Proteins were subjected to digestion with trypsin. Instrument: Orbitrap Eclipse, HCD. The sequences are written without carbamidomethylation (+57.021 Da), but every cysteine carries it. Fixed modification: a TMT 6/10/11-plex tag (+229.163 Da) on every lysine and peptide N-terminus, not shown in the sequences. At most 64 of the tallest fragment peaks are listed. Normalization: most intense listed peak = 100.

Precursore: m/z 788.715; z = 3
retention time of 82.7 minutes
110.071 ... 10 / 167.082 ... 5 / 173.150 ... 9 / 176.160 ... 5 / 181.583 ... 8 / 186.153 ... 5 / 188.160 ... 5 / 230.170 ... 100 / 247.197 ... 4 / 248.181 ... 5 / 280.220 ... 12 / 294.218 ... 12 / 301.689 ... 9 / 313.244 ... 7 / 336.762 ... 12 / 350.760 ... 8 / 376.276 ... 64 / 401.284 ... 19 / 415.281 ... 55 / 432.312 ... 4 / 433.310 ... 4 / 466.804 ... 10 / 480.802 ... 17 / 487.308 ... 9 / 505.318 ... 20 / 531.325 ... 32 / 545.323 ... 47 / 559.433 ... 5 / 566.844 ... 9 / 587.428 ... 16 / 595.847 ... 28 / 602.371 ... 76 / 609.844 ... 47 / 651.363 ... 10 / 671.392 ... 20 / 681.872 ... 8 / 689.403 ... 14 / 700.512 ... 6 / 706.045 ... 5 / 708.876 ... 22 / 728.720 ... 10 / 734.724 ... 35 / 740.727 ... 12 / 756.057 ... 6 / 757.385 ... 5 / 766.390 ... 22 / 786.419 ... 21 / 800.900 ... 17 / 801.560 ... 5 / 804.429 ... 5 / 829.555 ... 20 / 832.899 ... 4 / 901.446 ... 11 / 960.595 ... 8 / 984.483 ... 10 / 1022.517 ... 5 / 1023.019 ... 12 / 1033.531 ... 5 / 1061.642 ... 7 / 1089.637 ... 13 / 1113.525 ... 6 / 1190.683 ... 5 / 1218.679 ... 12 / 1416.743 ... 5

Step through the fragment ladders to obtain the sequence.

The precursor is at m/z 788.715, its charge is 3+, and its neutral mass is 2363.123 Da.

Here is the y series, read from the C-terminus and starting from water plus a proton (19.018):
y1 376.276: +357.258 = K(+229.16)
y2 505.318: +129.042 = E
y3 602.371: +97.053 = P
Subtracting the last y ion from MH+: 1761.76 = residues left unassigned

Reading from the N-terminal end, the b series starts at a proton (1.007):
b1 587.428: +586.421 = K(+229.16) with the terminal +229.16
b2 700.512: +113.084 = L/I
b3 829.555: +129.043 = E
b4 960.595: +131.040 = M
b5 1089.637: +129.042 = E
b6 1218.679: +129.042 = E

Joining the ladders at b 1218.679 and y 602.371: 544.09 = residues left unassigned

That gives KLEMEE[544.09 Da]PEK; these steps do not settle the rest. I and L are not distinguished.

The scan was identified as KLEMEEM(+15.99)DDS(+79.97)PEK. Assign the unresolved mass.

- M(+15.99)DDS(+79.97): calculated 544.088, observed 544.09
The whole peptide comes to 2363.125 Da, against 2363.123 measured.

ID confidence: secure, 99%
Fragment annotation: y1 (376.276); y2 (505.318); y3 (602.371); y3(2+) (301.689); b1 (587.428); b1(2+) (294.218); b2 (700.512); b2(2+) (350.760); b3 (829.555); b3(2+) (415.281); b4 (960.595); b4(2+) (480.802); b5 (1089.637); b5(2+) (545.323); b6 (1218.679); b6(2+) (609.844); y2-H2O (487.308); y4-H3PO4 (671.392); y5-H3PO4 (786.419); y6-H3PO4 (901.446); b8-CH4SO (1416.743); b10-H3PO4(2+) (832.899); a1 (559.433); a3 (801.560); a5 (1061.642); a6 (1190.683); precursor-H3PO4(3+) (756.057); tag ion (230.170)